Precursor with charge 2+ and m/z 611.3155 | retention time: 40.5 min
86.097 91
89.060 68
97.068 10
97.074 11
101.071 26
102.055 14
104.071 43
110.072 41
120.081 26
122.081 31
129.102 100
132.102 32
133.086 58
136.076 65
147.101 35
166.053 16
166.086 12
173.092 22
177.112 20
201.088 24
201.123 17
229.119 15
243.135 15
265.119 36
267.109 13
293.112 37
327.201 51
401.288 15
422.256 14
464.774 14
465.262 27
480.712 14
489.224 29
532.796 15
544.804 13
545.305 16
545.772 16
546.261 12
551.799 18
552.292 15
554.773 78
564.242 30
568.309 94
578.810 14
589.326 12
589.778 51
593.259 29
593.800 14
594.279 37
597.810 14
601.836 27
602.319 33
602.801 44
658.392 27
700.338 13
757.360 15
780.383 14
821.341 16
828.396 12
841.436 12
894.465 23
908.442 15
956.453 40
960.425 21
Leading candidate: YERDQERIL, probability 95%
Molecular formula: C52H84N16O18; Monoisotopic mass: 1220.6149 Da; Explained intensity: 31%; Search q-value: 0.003; Stretches of unproven order: Y1-E2, R3-D4, Q5-E6
Peak identities: 86.097 (L/I immonium) | 136.076 (Y immonium) | 602.801 (parent-NH3++) | 293.112 (b2) | 265.119 (a2) | 602.319 (parent-H2O++) | 132.102 (y1) | 564.242 (b4) | 489.224 (b7++) | 658.392 (y5) | 465.262 (y7++) | 101.071 (Q immonium) | 960.425 (b7-NH3) | 545.772 (b8++) | 821.341 (b6) | 401.288 (y3) | 102.055 (E immonium) | 480.712 (b7-NH3++)

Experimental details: Source organism: Homo sapiens. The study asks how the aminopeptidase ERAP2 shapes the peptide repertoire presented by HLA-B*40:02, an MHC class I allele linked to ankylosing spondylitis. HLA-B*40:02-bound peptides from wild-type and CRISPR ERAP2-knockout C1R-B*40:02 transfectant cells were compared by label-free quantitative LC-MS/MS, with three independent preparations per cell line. Conditions of this sample: strain: HMy2.C1R transfected with HLA-B*40:02; material: B lymphoblastoid cells; extract: HLA class I-bound peptides (W6/32 immunoaffinity, acid elution). Digestion: none; peptides measured without protease treatment. Fragment spectra were generated by HCD and measured on Q Exactive.